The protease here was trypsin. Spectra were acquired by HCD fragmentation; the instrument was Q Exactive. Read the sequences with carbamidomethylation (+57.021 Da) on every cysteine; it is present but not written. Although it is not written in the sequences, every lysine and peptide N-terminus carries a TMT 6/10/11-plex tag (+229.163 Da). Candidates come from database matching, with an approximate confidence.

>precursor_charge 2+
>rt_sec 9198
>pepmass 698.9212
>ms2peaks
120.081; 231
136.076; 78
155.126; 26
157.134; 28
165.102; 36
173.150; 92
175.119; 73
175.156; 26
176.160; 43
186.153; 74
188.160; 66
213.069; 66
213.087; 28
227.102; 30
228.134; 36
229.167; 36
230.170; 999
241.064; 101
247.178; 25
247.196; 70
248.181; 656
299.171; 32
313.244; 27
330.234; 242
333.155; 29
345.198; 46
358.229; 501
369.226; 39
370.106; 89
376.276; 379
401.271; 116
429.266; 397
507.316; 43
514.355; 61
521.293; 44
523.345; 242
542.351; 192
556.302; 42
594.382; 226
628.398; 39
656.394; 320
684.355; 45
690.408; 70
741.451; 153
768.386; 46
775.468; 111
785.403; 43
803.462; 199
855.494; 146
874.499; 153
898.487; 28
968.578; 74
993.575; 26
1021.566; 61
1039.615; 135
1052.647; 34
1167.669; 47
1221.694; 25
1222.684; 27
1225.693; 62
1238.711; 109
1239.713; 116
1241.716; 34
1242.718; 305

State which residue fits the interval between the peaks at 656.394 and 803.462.
A residue mass of 147.068, that of phenylalanine (F), matches the observed gap of 147.068.

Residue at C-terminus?
K, that is, lysine.

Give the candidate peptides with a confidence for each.
QALNFAFK
How sure: very strong, 99%

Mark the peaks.
376.276 (y1) | 523.345 (y2) | 594.382 (y3) | 741.451 (y4) | 855.494 (y5) | 968.578 (y6) | 1039.615 (y7) | 358.229 (b1) | 429.266 (b2) | 542.351 (b3) | 656.394 (b4) | 803.462 (b5) | 874.499 (b6) | 1021.566 (b7) | 330.234 (a1) | 401.271 (a2) | 514.355 (a3) | 628.398 (a4) | 775.468 (a5) | 993.575 (a7) | 690.408 (precursor-17^2+) | 228.134 (int. LN) | 299.171 (int. ALN) | 333.155 (int. NFA) | 120.081 (Imm-F) | 230.170 (tag ion)

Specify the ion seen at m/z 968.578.
Assignment for m/z 968.578: y6, i.e. the last 6 residues (LNFAFK), charge 1+.

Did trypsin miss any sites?
Zero missed sites.

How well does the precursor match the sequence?
Expected m/z 698.9213; deviation -0.1 ppm.

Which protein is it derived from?
ADP/ATP translocase 1 (SLC25A4, P12235), residues 85 to 92; the same sequence is also encoded elsewhere (other genes: 3).